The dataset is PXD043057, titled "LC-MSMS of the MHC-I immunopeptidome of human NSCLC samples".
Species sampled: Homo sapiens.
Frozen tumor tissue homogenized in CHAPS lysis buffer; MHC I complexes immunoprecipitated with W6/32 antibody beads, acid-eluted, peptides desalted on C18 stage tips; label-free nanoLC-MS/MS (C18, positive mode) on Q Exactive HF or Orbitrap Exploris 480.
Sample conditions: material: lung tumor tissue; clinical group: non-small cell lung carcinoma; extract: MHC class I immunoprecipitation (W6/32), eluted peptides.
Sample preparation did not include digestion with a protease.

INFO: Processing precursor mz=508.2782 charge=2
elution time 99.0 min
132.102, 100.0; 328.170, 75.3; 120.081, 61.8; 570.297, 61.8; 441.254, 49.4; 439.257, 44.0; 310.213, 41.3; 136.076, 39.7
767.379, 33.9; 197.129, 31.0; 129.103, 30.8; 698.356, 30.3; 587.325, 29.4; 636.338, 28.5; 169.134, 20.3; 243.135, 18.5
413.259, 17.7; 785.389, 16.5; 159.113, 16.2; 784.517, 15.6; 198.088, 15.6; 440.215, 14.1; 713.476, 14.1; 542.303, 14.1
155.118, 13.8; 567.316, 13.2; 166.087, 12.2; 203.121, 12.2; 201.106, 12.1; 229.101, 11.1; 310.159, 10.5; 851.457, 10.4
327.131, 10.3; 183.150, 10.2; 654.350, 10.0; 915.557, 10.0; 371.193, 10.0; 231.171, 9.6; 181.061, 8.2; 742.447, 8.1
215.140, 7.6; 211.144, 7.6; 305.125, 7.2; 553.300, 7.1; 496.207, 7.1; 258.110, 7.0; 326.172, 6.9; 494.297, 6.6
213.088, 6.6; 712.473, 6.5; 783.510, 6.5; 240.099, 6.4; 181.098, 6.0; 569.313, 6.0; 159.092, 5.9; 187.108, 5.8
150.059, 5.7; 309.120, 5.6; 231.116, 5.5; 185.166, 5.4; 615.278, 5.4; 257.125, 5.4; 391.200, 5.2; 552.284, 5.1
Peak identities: 132.102 [y1]; 201.106 [a2]; 229.101 [b2]; 231.171 [y2]; 310.159 [b3-18]; 310.213 [int PVL]; 328.170 [b3]; 371.193 [int LEQ]; 413.259 [a4]; 439.257 [int PVLE]; 441.254 [b4]; 542.303 [a5]; 552.284 [b5-18]; 567.316 [int PVLEQ]; 570.297 [b5]; 654.350 [int PVLEQS]; 698.356 [b6]; 767.379 [b7-18]; 785.389 [b7]
ID: MPVLEQSVL
Confidence in the match: 99%
Other possibilities: none in contention
Modified residues: none
Elemental formula: C45H78N10O14S
Theoretical neutral mass: 1014.5420 Da
Error: -0.1 ppm
Share of listed intensity explained: 50%
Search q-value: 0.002